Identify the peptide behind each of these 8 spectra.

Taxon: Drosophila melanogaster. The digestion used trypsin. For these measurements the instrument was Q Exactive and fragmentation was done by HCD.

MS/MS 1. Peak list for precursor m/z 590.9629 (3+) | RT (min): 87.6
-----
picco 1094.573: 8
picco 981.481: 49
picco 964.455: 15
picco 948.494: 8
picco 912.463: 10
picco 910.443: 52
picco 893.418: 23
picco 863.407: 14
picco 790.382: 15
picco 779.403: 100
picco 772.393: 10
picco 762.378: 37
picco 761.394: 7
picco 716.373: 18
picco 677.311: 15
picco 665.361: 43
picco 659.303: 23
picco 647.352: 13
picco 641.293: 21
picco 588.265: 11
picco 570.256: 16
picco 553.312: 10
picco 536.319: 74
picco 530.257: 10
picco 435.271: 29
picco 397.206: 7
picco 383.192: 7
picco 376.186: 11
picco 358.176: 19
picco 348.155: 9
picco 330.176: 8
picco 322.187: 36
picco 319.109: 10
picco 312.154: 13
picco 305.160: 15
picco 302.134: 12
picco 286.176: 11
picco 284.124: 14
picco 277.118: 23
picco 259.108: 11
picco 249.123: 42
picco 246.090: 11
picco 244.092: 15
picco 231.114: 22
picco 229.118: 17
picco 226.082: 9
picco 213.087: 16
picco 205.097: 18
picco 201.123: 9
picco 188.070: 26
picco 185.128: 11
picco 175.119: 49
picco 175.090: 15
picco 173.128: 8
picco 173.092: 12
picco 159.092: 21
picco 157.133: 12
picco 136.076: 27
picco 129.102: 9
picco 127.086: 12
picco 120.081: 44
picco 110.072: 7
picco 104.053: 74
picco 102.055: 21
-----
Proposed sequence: EFVETALAMNETLFR [0.99]
Elemental formula: C79H123N19O25S; Precursor mass error: +0.6 ppm
Assignments: 779.403 is y6, 104.053 is Imm-M, 536.319 is y4, 910.443 is y7, 981.481 is y8, 175.119 is y1, 120.081 is Imm-F, 665.361 is y5, 249.123 is a2, 762.378 is y6-NH3, 322.187 is y2, 435.271 is y3, 659.303 is b6-H2O, 893.418 is y7-NH3, 277.118 is b2, 102.055 is a1, 358.176 is b3-H2O, 229.118 is internal VE, 964.455 is y8-NH3, 244.092 is internal NE, 677.311 is b6, 305.160 is y2-NH3, 284.124 is internal ETA-H2O, 647.352 is y5-H2O, 302.134 is internal ETA, 157.133 is internal AL-CO, 173.092 is internal TA, 376.186 is b3, 588.265 is b5-H2O, 259.108 is b2-H2O, 286.176 is internal TAL, 185.128 is internal AL, 246.090 is internal MN, 772.393 is b7-H2O, 226.082 is internal NE-H2O, 201.123 is internal VE-CO, 1094.573 is y9, 761.394 is y6-H2O

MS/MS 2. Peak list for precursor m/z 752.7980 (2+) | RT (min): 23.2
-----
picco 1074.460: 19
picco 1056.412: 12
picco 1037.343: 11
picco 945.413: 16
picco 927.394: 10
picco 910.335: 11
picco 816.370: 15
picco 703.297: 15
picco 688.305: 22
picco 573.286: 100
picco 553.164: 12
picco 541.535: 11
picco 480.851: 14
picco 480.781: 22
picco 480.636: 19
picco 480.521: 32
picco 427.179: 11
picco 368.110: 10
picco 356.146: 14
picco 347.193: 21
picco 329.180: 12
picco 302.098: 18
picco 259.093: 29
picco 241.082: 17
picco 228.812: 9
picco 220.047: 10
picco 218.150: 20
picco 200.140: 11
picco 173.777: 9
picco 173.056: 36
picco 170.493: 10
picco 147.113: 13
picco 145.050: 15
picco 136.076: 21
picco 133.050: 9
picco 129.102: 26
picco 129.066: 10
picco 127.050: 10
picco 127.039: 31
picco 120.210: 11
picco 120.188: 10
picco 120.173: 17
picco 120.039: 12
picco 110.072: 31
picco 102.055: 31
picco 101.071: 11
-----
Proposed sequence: GDEEEEQDPEEAK [0.99]
Elemental formula: C59H89N15O31; Precursor mass error: -2.3 ppm
Assignments: 573.286 is y5, 173.056 is b2, 102.055 is Imm-E, 129.102 is y1-H2O, 688.305 is y6, 347.193 is y3, 218.150 is y2, 1074.460 is y9, 302.098 is b3, 945.413 is y8, 816.370 is y7, 356.146 is internal PEE, 147.113 is y1, 329.180 is y3-H2O, 200.140 is y2-H2O, 101.071 is Imm-Q, 427.179 is internal PEEA, 927.394 is y8-H2O

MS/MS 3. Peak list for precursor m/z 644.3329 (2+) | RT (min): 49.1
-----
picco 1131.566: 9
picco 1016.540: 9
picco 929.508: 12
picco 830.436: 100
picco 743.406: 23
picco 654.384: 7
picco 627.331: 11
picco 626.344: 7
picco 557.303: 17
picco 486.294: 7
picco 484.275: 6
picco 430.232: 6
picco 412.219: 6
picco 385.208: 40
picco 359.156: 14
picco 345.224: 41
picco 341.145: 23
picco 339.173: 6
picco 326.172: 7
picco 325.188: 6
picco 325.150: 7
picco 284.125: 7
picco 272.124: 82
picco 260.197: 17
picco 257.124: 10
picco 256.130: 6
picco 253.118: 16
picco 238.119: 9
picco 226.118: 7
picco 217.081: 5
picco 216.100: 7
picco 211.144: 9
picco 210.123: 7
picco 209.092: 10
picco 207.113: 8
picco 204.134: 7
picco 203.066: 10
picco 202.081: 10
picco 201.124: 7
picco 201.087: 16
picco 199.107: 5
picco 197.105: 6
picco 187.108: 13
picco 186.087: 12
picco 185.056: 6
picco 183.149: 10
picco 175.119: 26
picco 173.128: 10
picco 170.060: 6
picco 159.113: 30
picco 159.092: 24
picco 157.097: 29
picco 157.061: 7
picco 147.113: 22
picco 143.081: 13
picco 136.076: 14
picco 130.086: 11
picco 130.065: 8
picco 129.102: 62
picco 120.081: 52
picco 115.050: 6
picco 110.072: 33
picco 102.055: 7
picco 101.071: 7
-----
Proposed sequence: GVDSVSVSPDGLR [0.99]
Elemental formula: C53H90N16O21; Precursor mass error: +3.6 ppm
Assignments: 830.436 is y8, 272.124 is b3, 129.102 is a2, 345.224 is y3, 159.113 is internal SV-CO, 157.097 is b2, 175.119 is y1, 341.145 is b4-H2O, 743.406 is y7, 557.303 is y5, 359.156 is b4, 187.108 is internal SV, 929.508 is y9, 203.066 is internal DS, 1131.566 is y11, 1016.540 is y10, 185.056 is internal DS-H2O

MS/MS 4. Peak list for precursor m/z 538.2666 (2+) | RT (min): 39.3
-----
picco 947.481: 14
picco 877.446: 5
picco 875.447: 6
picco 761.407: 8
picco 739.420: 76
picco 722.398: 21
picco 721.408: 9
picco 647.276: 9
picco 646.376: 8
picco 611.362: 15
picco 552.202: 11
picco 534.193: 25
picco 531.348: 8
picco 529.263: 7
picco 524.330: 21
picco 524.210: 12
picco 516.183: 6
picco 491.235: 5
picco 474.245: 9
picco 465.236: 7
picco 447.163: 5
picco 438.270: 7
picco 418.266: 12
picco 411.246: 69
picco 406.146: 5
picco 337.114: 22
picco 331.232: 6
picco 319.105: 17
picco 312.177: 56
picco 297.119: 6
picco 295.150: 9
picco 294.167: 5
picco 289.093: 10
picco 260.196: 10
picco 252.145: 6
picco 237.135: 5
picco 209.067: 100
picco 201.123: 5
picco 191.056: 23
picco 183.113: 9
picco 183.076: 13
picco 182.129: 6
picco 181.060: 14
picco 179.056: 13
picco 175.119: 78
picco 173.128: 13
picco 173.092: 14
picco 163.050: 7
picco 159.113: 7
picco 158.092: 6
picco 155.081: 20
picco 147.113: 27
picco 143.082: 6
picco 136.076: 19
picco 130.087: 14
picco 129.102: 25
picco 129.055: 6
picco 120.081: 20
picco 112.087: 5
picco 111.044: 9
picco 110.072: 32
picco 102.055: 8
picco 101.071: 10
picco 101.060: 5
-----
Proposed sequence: EANDDLSALK [0.90]
Elemental formula: C44H74N12O19; Precursor mass error: -0.6 ppm
Assignments: 147.113 is y1, 129.102 is y1-H2O, 130.087 is y1-NH3, 173.092 is a2, 183.076 is b2-H2O, 418.266 is y4, 260.196 is y2, 102.055 is a1, 531.348 is y5, 646.376 is y6, 761.407 is y7, 465.236 is y9-NH3 2+, 529.263 is precursor-H2O 2+, 875.447 is y8, 331.232 is y3, 297.119 is b3-H2O

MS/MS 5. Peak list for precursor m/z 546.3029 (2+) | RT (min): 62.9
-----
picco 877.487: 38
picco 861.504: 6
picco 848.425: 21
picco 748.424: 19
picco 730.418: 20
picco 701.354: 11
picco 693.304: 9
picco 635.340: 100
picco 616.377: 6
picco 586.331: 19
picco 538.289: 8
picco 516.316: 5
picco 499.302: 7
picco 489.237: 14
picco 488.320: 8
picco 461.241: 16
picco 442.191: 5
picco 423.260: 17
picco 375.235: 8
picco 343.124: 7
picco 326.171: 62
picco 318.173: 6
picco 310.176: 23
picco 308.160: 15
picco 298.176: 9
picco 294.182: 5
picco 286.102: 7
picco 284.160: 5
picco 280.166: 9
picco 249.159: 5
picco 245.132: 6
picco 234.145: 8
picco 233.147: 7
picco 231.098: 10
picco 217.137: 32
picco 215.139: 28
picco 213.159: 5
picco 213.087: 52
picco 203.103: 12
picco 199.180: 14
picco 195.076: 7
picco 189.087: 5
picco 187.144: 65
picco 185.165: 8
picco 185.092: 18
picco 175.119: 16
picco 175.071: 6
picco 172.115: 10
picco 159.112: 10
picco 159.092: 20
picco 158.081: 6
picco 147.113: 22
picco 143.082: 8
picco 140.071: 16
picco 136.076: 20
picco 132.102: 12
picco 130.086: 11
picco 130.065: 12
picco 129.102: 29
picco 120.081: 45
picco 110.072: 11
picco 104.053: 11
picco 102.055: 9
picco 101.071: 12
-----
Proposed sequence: ETIIPDLYK [0.99]
Elemental formula: C51H82N10O16; Precursor mass error: +0.2 ppm
Assignments: 635.340 is y5, 326.171 is b3-H2O, 213.087 is b2-H2O, 129.102 is y1-H2O, 310.176 is y2, 147.113 is y1, 730.418 is y6-H2O, 136.076 is Imm-Y, 748.424 is y6, 423.260 is y3, 489.237 is internal PDLY, 203.103 is a2, 130.086 is y1-NH3, 231.098 is b2, 102.055 is a1, 538.289 is y4, 861.504 is y7, 318.173 is y5 2+

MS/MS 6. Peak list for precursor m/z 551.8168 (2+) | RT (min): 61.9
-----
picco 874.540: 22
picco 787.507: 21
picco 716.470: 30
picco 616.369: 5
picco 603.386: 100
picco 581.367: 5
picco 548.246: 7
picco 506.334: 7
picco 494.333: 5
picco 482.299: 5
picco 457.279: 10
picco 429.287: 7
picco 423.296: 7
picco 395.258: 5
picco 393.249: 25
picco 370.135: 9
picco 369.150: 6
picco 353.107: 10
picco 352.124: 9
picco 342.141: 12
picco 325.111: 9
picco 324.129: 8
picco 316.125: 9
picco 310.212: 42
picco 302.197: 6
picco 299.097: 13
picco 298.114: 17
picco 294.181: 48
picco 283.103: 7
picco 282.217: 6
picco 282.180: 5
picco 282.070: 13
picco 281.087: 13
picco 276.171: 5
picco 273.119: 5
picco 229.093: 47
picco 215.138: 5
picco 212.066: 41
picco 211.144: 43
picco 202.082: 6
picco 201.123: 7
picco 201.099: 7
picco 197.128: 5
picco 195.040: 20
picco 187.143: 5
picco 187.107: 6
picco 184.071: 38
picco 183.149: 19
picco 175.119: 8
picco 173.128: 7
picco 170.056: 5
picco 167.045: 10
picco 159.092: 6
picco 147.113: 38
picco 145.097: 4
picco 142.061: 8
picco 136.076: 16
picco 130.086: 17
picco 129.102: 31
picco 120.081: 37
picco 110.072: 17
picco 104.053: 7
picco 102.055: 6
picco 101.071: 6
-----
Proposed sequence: NNSALPLVFK [0.99]
Elemental formula: C51H83N13O14; Precursor mass error: +0.7 ppm
Assignments: 603.386 is y5, 294.181 is y2, 229.093 is b2, 211.144 is internal LP, 310.212 is internal PLV, 212.066 is b2-NH3, 147.113 is y1, 184.071 is internal NS-H2O, 120.081 is Imm-F, 129.102 is y1-H2O, 716.470 is y6, 393.249 is y3, 874.540 is y8, 787.507 is y7, 183.149 is internal LP-CO, 130.086 is y1-NH3, 298.114 is b3-H2O, 299.097 is b3-NH3, 457.279 is internal PLVF, 316.125 is b3, 370.135 is b4-NH3, 506.334 is y4, 201.099 is a2, 423.296 is internal LPLV, 369.150 is b4-H2O, 202.082 is internal NS, 302.197 is y5 2+, 276.171 is y2-H2O, 273.119 is internal NSA, 282.180 is internal ALP

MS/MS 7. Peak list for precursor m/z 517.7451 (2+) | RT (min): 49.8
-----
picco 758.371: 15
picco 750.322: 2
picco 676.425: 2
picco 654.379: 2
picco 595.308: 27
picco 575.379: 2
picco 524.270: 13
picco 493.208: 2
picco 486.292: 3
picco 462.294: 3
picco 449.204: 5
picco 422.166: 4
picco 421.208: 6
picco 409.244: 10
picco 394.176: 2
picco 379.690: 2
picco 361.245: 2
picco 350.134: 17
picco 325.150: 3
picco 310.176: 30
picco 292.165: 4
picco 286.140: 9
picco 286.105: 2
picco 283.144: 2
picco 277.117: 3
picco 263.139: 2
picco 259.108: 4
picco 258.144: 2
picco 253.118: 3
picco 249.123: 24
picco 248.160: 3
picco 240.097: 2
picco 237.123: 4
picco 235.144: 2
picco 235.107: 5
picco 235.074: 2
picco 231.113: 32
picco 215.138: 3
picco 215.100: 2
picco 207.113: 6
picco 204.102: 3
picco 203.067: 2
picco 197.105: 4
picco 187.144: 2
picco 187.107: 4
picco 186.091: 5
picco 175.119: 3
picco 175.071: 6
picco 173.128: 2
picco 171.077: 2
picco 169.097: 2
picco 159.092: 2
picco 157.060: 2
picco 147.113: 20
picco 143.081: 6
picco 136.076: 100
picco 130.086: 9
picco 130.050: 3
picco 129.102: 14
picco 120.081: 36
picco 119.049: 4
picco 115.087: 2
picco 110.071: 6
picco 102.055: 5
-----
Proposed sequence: EFYADVYK [0.99]
Elemental formula: C50H67N9O15; Precursor mass error: -0.0 ppm
Assignments: 136.076 is Imm-Y, 120.081 is Imm-F, 310.176 is y2, 595.308 is y5, 249.123 is a2, 147.113 is y1, 350.134 is internal YAD, 758.371 is y6, 129.102 is y1-H2O, 524.270 is y4, 409.244 is y3, 130.086 is y1-NH3, 286.140 is internal ADV, 207.113 is internal YA-CO, 102.055 is a1, 235.107 is internal YA, 449.204 is internal YADV, 292.165 is y2-H2O, 259.108 is b2-H2O, 422.166 is b3-H2O, 277.117 is b2, 235.144 is internal VY-CO, 263.139 is internal VY, 379.690 is y6 2+, 493.208 is b4-H2O

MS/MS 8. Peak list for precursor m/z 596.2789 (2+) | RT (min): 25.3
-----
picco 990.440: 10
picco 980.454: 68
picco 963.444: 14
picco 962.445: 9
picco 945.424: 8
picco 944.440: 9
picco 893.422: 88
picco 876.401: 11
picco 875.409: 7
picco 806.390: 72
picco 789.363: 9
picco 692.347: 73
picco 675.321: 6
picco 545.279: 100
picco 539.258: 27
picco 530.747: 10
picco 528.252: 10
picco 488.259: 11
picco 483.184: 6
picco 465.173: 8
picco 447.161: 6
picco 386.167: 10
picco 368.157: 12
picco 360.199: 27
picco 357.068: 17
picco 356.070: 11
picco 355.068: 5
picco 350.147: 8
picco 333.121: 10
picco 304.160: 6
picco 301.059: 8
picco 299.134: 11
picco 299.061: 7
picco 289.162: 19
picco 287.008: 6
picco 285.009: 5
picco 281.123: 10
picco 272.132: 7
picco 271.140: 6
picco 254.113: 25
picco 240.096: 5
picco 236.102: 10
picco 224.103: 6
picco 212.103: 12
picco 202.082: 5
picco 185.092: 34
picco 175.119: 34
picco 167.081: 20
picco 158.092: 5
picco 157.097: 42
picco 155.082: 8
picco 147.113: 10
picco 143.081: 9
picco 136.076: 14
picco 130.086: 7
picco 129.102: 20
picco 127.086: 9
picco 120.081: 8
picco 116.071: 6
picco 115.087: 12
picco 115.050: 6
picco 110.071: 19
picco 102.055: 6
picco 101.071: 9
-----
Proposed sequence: GGPSSNFGQANR [0.99]
Elemental formula: C48H74N18O18; Precursor mass error: +0.3 ppm
Assignments: 545.279 is y5, 893.422 is y8, 692.347 is y6, 806.390 is y7, 980.454 is y9, 157.097 is internal PS-CO, 185.092 is internal PS, 175.119 is y1, 539.258 is y10 2+, 360.199 is y3, 167.081 is internal PS-H2O, 289.162 is y2, 212.103 is b3, 368.157 is b5-H2O, 488.259 is y4, 299.134 is b4, 876.401 is y8-NH3, 386.167 is b5, 281.123 is b4-H2O, 528.252 is y5-NH3, 530.747 is y10-NH3 2+, 101.071 is Imm-Q, 962.445 is y9-H2O, 789.363 is y7-NH3, 127.086 is internal GP-CO, 120.081 is Imm-F, 155.082 is internal GP, 272.132 is y2-NH3, 875.409 is y8-H2O, 483.184 is b6-NH3, 115.050 is b2, 675.321 is y6-NH3, 271.140 is a4, 158.092 is y1-NH3, 202.082 is internal SN